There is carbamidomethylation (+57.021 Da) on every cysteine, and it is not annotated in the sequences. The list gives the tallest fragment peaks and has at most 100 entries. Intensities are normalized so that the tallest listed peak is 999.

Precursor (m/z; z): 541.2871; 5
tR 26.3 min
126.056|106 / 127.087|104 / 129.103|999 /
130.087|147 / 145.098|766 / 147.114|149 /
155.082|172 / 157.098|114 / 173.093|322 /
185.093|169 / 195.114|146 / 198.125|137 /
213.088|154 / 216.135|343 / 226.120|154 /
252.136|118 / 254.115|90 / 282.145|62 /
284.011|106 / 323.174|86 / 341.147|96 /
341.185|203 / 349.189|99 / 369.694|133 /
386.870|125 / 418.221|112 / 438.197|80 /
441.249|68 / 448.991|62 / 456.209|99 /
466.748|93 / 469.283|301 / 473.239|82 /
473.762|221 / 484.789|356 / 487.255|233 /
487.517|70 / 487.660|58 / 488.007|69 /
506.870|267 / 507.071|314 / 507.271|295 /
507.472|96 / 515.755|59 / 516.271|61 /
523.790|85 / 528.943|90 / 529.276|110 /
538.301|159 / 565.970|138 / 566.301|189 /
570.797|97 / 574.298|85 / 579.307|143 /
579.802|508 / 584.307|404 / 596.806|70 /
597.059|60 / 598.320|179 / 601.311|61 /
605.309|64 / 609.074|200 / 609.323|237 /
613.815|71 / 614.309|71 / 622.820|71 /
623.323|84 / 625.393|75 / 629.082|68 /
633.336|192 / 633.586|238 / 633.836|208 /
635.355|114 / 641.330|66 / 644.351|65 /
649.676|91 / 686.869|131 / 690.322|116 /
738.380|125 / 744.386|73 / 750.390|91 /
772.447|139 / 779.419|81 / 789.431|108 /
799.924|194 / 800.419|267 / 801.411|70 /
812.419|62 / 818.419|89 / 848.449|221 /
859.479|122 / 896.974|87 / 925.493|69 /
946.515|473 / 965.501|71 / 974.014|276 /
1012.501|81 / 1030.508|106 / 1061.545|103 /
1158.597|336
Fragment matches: 147.114 is y1 +K; 469.283 is y4 +PPQ; 772.447 is y6 +FR; 859.479 is y7 +S; 946.515 is y8 +S; 473.762 is y8^2; 1061.545 is y9 +N[Deamidated]; 1158.597 is y10 +P; 579.802 is y10^2; 386.870 is y10^3; 799.924 is y14^2; 848.449 is y15^2 +P; 565.970 is y15^3; 896.974 is y16^2 +P; 598.320 is y16^3; 925.493 is y17^2 +G; 974.014 is y18^2 +P; 649.676 is y18^3; 750.390 is y21^3 +SSK; 779.419 is y22^3 +S; 506.870 is y24^5 +PP; 173.093 is b2 +TA; 601.311 is b13^2; 129.103 is y1-18; 130.087 is y1-17; 570.797 is y10-18^2; 965.501 is y18-17^2; 155.082 is b2-18; 252.136 is b3-18; 349.189 is b4-18; 738.380 is b8-18; 369.694 is b8-18^2; 418.221 is b9-18^2; 1030.508 is b21-18^2; 145.098 is a2; 282.145 is PPS internal; 323.174 is PPQ internal; 341.185 is KPN[Deamidated] internal; 441.249 is PQSK internal; 456.209 is PPSSS internal; 487.255 is PSSSK internal; 538.301 is PPQSK internal; 574.298 is PGPPPQ internal; 584.307 is PPSSSK internal; 635.355 is PPPQSK internal; 690.322 is PN[Deamidated]SSFR internal; 507.071 is y24^5+i; 507.271 is y24^5+2i; 507.472 is y24^5+3i; 566.301 is y15^3+i; 800.419 is y14^2+i
Likeliest peptide: TAPPSSSKPGPPPQSKPN[Deamidated]SSFRPPQK (confidence 0.99)
PTMs: deamidation on N18; Formula: C119H188N34O38; Backbone bonds with an ion: 16 of 25; Protein match: Serine/threonine-protein kinase PAK 6 (PAK6, Q9NQU5)

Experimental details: Sample species: Homo sapiens. The fragments were produced by HCD.